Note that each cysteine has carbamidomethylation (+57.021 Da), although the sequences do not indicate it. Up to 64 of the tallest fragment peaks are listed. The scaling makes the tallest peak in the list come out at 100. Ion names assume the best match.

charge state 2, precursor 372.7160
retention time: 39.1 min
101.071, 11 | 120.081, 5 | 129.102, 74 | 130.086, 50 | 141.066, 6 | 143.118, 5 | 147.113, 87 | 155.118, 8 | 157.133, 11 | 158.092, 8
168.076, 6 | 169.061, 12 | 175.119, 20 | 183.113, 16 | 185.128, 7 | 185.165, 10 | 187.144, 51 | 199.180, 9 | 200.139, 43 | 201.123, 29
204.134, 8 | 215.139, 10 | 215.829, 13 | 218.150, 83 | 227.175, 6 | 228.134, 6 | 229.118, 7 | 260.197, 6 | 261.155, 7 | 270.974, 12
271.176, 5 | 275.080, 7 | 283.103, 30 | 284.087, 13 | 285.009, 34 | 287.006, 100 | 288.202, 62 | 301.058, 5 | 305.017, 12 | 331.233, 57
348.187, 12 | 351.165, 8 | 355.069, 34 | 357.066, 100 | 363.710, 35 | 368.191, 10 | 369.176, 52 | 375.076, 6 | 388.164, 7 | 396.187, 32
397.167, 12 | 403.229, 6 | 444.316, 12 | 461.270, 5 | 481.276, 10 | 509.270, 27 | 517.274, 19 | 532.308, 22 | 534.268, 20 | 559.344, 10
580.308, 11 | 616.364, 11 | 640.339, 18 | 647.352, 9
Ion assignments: 147.11 is y1 | 218.15 is y2 | 129.10 is y1-H2O | 331.23 is y3 | 130.09 is y1-NH3 | 200.14 is y2-H2O | 363.71 is p-H2O 2+ | 396.19 is b4-H2O | 283.10 is b3-H2O | 201.12 is y2-NH3 | 509.27 is b5-H2O | 284.09 is b3-NH3 | 397.17 is b4-NH3 | 444.32 is y4 | 169.06 is b2-NH3 | 616.36 is y6 | 101.07 is a1 | 580.31 is b6-H2O | 559.34 is y5 | 158.09 is a2 | 168.08 is b2-H2O
Best candidate: QGDILAK
Probability correct: 99%
Competing matches: n/a
Molecular formula: C32H57N9O11
Precursor mass error: -0.4 ppm
Cleavages seen: 6 of 6
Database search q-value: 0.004
Source protein: DNA-directed RNA polymerase subunit beta' (rpoC, B9L7J7)
Measured neutral mass: 743.417 Da
Order not shown by the fragments: none

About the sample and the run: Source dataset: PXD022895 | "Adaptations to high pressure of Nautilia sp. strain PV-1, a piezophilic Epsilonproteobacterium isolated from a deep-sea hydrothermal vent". The sample originates from Nautilia sp. PV-1. Cleavage enzyme: trypsin. The experiment used Q Exactive HF as its mass spectrometer.